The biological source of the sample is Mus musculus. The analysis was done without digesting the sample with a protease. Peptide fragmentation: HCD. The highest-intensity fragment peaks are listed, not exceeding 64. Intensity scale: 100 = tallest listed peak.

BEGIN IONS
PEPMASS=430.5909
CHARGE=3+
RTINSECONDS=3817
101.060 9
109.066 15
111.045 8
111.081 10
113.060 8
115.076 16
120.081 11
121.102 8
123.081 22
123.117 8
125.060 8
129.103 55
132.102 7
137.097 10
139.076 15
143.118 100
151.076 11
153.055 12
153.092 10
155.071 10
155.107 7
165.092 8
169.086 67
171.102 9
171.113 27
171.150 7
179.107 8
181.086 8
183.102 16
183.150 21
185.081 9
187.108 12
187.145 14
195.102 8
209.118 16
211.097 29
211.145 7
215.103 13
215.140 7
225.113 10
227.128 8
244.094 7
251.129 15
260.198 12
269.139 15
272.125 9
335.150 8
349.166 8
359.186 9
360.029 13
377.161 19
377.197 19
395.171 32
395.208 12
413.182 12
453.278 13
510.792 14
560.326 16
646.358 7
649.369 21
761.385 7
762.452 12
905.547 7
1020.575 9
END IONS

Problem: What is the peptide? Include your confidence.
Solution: {"AVVDGAFKEIKL": "confident, 99%"}

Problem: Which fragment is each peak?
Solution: 120.081 = immonium F, 132.102 = y1, 143.118 = a2, 171.113 = b2, 187.145 = y3(2+), 244.094 = int DGA, 260.198 = y2, 272.125 = int VDG, 453.278 = y8(2+), 510.792 = y9(2+), 560.326 = y10(2+), 905.547 = y8, 1020.575 = y9